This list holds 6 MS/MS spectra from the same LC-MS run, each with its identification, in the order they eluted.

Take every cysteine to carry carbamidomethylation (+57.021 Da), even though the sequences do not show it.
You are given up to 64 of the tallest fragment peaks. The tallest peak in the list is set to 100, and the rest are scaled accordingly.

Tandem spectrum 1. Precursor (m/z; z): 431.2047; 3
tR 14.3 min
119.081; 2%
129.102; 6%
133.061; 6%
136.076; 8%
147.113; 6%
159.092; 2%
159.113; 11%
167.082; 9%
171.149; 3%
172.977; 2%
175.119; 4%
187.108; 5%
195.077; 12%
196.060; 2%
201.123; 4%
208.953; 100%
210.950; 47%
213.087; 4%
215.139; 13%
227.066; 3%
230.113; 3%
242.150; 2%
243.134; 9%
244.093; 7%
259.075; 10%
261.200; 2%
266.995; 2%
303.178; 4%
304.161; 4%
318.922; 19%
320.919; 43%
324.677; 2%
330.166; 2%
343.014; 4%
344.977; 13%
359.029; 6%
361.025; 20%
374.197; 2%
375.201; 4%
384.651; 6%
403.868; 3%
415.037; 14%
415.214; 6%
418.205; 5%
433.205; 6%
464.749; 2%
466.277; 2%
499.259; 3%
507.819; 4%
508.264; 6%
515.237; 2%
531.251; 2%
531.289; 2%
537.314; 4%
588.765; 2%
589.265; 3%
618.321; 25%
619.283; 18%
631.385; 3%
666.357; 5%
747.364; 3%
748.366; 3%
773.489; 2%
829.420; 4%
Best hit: EM[Oxidation]SVYEAYRK [90%]
Formula: C56H86N14O19S
Ion assignments:
119.081; 2% ?
129.102; 6% y1-H2O
133.061; 6% ?
136.076; 8% imm. Y
147.113; 6% y1
159.092; 2% ?
159.113; 11% ?
167.082; 9% ?
171.149; 3% ?
172.977; 2% ?
175.119; 4% ?
187.108; 5% ?
195.077; 12% ?
196.060; 2% ?
201.123; 4% ?
208.953; 100% ?
210.950; 47% ?
213.087; 4% b2-CH4SO
215.139; 13% ?
227.066; 3% ?
230.113; 3% ?
242.150; 2% ?
243.134; 9% ?
244.093; 7% ?
259.075; 10% b2-H2O
261.200; 2% ?
266.995; 2% ?
303.178; 4% ?
304.161; 4% ?
318.922; 19% ?
320.919; 43% ?
324.677; 2% y5-H2O++
330.166; 2% ?
343.014; 4% ?
344.977; 13% ?
359.029; 6% ?
361.025; 20% ?
374.197; 2% ?
375.201; 4% ?
384.651; 6% ?
403.868; 3% ?
415.037; 14% ?
415.214; 6% y6++
418.205; 5% ?
433.205; 6% ?
464.749; 2% y7++
466.277; 2% y3
499.259; 3% y8-H2O++
507.819; 4% ?
508.264; 6% y8++
515.237; 2% ?
531.251; 2% ?
531.289; 2% ?
537.314; 4% y4
588.765; 2% ?
589.265; 3% ?
618.321; 25% ?
619.283; 18% ?
631.385; 3% ?
666.357; 5% y5
747.364; 3% ?
748.366; 3% ?
773.489; 2% ?
829.420; 4% y6

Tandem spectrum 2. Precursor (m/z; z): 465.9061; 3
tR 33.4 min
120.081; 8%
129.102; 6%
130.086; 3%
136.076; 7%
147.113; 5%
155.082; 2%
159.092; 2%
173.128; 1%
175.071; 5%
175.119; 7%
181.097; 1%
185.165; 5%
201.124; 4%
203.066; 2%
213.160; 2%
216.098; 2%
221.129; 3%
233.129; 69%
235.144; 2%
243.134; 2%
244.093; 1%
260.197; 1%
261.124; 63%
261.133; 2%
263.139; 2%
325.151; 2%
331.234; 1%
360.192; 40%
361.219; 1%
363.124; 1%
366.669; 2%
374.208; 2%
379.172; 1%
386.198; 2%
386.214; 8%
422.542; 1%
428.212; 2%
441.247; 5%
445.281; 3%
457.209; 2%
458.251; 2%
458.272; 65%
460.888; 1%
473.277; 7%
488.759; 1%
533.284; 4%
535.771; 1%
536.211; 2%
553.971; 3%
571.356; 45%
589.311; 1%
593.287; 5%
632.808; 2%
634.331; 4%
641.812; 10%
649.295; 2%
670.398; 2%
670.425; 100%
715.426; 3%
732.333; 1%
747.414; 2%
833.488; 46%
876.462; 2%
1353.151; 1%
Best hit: LPDGHELTFPNR [90%]
Formula: C62H94N18O19
Ion assignments:
120.081; 8% imm. F
129.102; 6% ?
130.086; 3% ?
136.076; 7% ?
147.113; 5% ?
155.082; 2% ?
159.092; 2% ?
173.128; 1% ?
175.071; 5% ?
175.119; 7% y1
181.097; 1% ?
185.165; 5% ?
201.124; 4% ?
203.066; 2% ?
213.160; 2% ?
216.098; 2% ?
221.129; 3% ?
233.129; 69% ?
235.144; 2% ?
243.134; 2% ?
244.093; 1% ?
260.197; 1% ?
261.124; 63% ?
261.133; 2% ?
263.139; 2% ?
325.151; 2% b6++
331.234; 1% ?
360.192; 40% ?
361.219; 1% ?
363.124; 1% ?
366.669; 2% ?
374.208; 2% y6++
379.172; 1% ?
386.198; 2% ?
386.214; 8% y3
422.542; 1% ?
428.212; 2% y11+++
441.247; 5% ?
445.281; 3% ?
457.209; 2% ?
458.251; 2% ?
458.272; 65% ?
460.888; 1% ?
473.277; 7% ?
488.759; 1% ?
533.284; 4% y4
535.771; 1% y9++
536.211; 2% ?
553.971; 3% ?
571.356; 45% ?
589.311; 1% ?
593.287; 5% y10++
632.808; 2% y11-H2O++
634.331; 4% y5
641.812; 10% y11++
649.295; 2% b6
670.398; 2% ?
670.425; 100% ?
715.426; 3% ?
732.333; 1% ?
747.414; 2% y6
833.488; 46% ?
876.462; 2% y7
1353.151; 1% ?

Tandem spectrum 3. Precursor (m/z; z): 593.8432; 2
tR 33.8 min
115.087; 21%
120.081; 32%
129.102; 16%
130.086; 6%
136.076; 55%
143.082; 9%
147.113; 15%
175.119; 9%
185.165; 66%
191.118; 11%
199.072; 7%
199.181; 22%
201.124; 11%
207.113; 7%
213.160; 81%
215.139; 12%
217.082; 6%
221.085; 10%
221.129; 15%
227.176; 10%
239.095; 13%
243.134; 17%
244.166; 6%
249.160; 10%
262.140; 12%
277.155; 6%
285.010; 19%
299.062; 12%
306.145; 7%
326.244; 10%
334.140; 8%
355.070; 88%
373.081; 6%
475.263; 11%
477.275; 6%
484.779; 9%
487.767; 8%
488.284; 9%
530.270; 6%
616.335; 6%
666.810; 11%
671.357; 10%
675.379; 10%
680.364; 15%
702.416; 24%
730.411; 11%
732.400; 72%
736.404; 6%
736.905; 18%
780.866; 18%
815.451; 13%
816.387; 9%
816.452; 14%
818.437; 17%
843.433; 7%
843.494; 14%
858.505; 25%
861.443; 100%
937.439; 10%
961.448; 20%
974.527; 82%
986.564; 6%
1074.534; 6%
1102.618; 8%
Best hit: VLIEGSINSVR [99%]
Formula: C51H91N15O17
Ion assignments:
115.087; 21% ?
120.081; 32% ?
129.102; 16% ?
130.086; 6% ?
136.076; 55% ?
143.082; 9% ?
147.113; 15% ?
175.119; 9% y1
185.165; 66% a2
191.118; 11% ?
199.072; 7% ?
199.181; 22% ?
201.124; 11% ?
207.113; 7% ?
213.160; 81% b2
215.139; 12% ?
217.082; 6% ?
221.085; 10% ?
221.129; 15% ?
227.176; 10% ?
239.095; 13% ?
243.134; 17% ?
244.166; 6% ?
249.160; 10% ?
262.140; 12% ?
277.155; 6% ?
285.010; 19% ?
299.062; 12% ?
306.145; 7% ?
326.244; 10% b3
334.140; 8% ?
355.070; 88% ?
373.081; 6% ?
475.263; 11% y4
477.275; 6% ?
484.779; 9% ?
487.767; 8% y9++
488.284; 9% ?
530.270; 6% ?
616.335; 6% ?
666.810; 11% ?
671.357; 10% ?
675.379; 10% y6
680.364; 15% ?
702.416; 24% ?
730.411; 11% ?
732.400; 72% y7
736.404; 6% ?
736.905; 18% ?
780.866; 18% ?
815.451; 13% ?
816.387; 9% ?
816.452; 14% ?
818.437; 17% ?
843.433; 7% y8-H2O
843.494; 14% ?
858.505; 25% ?
861.443; 100% y8
937.439; 10% ?
961.448; 20% ?
974.527; 82% y9
986.564; 6% ?
1074.534; 6% ?
1102.618; 8% ?

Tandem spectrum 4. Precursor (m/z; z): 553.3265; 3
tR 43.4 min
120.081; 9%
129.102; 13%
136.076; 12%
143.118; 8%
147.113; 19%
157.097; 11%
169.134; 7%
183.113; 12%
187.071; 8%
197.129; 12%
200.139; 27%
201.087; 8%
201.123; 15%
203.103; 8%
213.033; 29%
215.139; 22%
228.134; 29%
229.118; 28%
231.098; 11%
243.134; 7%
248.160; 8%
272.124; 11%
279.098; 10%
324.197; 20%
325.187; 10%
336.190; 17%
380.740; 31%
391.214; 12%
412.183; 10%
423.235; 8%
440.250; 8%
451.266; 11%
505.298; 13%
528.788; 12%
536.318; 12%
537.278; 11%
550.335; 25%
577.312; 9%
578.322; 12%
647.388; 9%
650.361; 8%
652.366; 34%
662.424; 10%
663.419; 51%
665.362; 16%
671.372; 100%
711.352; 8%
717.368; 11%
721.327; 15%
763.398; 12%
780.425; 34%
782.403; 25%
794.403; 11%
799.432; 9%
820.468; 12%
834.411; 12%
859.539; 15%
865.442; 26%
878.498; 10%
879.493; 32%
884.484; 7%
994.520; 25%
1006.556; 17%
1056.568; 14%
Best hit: ISHLVLPVQPENALK [99%]
Formula: C76H128N20O21
Ion assignments:
120.081; 9% ?
129.102; 13% y1-H2O
136.076; 12% ?
143.118; 8% ?
147.113; 19% y1
157.097; 11% ?
169.134; 7% ?
183.113; 12% b2-H2O
187.071; 8% ?
197.129; 12% ?
200.139; 27% ?
201.087; 8% ?
201.123; 15% b2
203.103; 8% ?
213.033; 29% ?
215.139; 22% ?
228.134; 29% ?
229.118; 28% ?
231.098; 11% ?
243.134; 7% ?
248.160; 8% ?
272.124; 11% ?
279.098; 10% ?
324.197; 20% ?
325.187; 10% internal PVQ
336.190; 17% y6++
380.740; 31% b7++
391.214; 12% y7-H2O++
412.183; 10% internal PENA
423.235; 8% ?
440.250; 8% ?
451.266; 11% b4
505.298; 13% ?
528.788; 12% ?
536.318; 12% ?
537.278; 11% ?
550.335; 25% b5
577.312; 9% ?
578.322; 12% ?
647.388; 9% ?
650.361; 8% ?
652.366; 34% ?
662.424; 10% ?
663.419; 51% b6
665.362; 16% ?
671.372; 100% y6
711.352; 8% ?
717.368; 11% ?
721.327; 15% ?
763.398; 12% ?
780.425; 34% ?
782.403; 25% y7-NH3
794.403; 11% ?
799.432; 9% y7
820.468; 12% ?
834.411; 12% ?
859.539; 15% b8
865.442; 26% ?
878.498; 10% ?
879.493; 32% ?
884.484; 7% ?
994.520; 25% ?
1006.556; 17% ?
1056.568; 14% ?

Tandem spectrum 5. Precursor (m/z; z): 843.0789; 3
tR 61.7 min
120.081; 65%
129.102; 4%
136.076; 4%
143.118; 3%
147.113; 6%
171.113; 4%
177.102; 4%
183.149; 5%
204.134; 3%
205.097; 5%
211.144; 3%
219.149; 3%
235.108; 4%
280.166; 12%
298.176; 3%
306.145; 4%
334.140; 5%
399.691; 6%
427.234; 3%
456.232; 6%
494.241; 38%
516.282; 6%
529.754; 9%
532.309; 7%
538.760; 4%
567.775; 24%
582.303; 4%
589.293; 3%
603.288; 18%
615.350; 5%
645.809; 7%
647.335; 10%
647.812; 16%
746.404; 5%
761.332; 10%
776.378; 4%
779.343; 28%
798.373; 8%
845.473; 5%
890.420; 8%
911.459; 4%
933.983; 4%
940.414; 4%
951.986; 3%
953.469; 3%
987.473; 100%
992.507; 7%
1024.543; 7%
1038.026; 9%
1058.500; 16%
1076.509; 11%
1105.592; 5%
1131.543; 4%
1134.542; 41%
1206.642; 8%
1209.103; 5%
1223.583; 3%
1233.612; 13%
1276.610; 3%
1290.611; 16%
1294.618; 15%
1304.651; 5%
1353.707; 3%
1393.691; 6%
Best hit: GIGM[Oxidation]GM[Oxidation]TVPISFAVFPNEDGSLQK [99%]
Formula: C111H175N27O36S2
Ion assignments:
120.081; 65% imm. F
129.102; 4% y1-H2O
136.076; 4% ?
143.118; 3% a2
147.113; 6% y1
171.113; 4% b2
177.102; 4% ?
183.149; 5% internal PI-CO
204.134; 3% ?
205.097; 5% ?
211.144; 3% internal PI
219.149; 3% ?
235.108; 4% internal SF
280.166; 12% internal TVP-H2O
298.176; 3% internal TVP
306.145; 4% internal SFA
334.140; 5% ?
399.691; 6% ?
427.234; 3% ?
456.232; 6% ?
494.241; 38% y9++
516.282; 6% internal PISFA
529.754; 9% ?
532.309; 7% y5
538.760; 4% ?
567.775; 24% y10++
582.303; 4% ?
589.293; 3% ?
603.288; 18% ?
615.350; 5% internal PISFAV
645.809; 7% ?
647.335; 10% y6
647.812; 16% ?
746.404; 5% ?
761.332; 10% b8-H2O
776.378; 4% y7
779.343; 28% b8
798.373; 8% ?
845.473; 5% ?
890.420; 8% y8
911.459; 4% ?
933.983; 4% ?
940.414; 4% ?
951.986; 3% ?
953.469; 3% ?
987.473; 100% y9
992.507; 7% ?
1024.543; 7% ?
1038.026; 9% ?
1058.500; 16% b11-H2O
1076.509; 11% b11
1105.592; 5% ?
1131.543; 4% ?
1134.542; 41% y10
1206.642; 8% ?
1209.103; 5% ?
1223.583; 3% b12
1233.612; 13% y11
1276.610; 3% b13-H2O
1290.611; 16% ?
1294.618; 15% b13
1304.651; 5% y12
1353.707; 3% ?
1393.691; 6% b14

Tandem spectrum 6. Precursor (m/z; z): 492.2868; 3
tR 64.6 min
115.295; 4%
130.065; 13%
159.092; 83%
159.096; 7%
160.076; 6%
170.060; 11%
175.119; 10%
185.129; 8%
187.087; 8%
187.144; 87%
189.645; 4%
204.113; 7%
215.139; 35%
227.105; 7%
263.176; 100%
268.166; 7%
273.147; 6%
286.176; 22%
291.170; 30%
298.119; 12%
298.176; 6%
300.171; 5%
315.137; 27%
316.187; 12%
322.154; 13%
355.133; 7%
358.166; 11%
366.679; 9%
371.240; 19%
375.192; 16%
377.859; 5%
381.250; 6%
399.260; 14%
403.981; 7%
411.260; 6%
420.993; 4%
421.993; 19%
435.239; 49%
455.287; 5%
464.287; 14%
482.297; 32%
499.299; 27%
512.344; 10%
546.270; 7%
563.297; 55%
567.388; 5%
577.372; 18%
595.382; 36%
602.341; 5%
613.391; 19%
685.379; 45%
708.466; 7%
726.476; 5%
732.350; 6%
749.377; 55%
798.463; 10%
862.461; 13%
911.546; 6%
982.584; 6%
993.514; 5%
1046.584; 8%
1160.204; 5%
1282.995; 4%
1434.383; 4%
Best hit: TLTLALIWQLM[Oxidation]R [99%]
Formula: C68H115N17O17S
Ion assignments:
115.295; 4% ?
130.065; 13% ?
159.092; 83% imm. W
159.096; 7% ?
160.076; 6% ?
170.060; 11% ?
175.119; 10% y1
185.129; 8% internal LA
187.087; 8% ?
187.144; 87% a2
189.645; 4% ?
204.113; 7% ?
215.139; 35% b2
227.105; 7% ?
263.176; 100% ?
268.166; 7% internal TLA-H2O
273.147; 6% ?
286.176; 22% internal TLA
291.170; 30% ?
298.119; 12% ?
298.176; 6% b3-H2O
300.171; 5% internal IW
315.137; 27% ?
316.187; 12% b3
322.154; 13% y2
355.133; 7% ?
358.166; 11% ?
366.679; 9% y5-NH3++
371.240; 19% y3-CH4SO
375.192; 16% y5++
377.859; 5% ?
381.250; 6% ?
399.260; 14% internal LTLA
403.981; 7% ?
411.260; 6% b4-H2O
420.993; 4% ?
421.993; 19% ?
435.239; 49% y3
455.287; 5% ?
464.287; 14% ?
482.297; 32% b5-H2O
499.299; 27% y4-CH4SO
512.344; 10% ?
546.270; 7% y4-NH3
563.297; 55% y4
567.388; 5% ?
577.372; 18% ?
595.382; 36% b6-H2O
602.341; 5% ?
613.391; 19% b6
685.379; 45% y5-CH4SO
708.466; 7% b7-H2O
726.476; 5% b7
732.350; 6% y5-NH3
749.377; 55% y5
798.463; 10% y6-CH4SO
862.461; 13% y6
911.546; 6% y7-CH4SO
982.584; 6% y8-CH4SO
993.514; 5% ?
1046.584; 8% y8
1160.204; 5% ?
1282.995; 4% ?
1434.383; 4% ?

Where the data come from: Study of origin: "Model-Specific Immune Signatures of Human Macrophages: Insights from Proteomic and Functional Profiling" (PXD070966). Species sampled: Homo sapiens. Recorded for this sample: material: PBMC-derived macrophages; treatment: untreated; time: 48 h; medium: RPMI-1640 with 5% human serum and M-CSF. The proteins had been digested by trypsin. Fragment spectra were generated by HCD and measured on Orbitrap Exploris 480.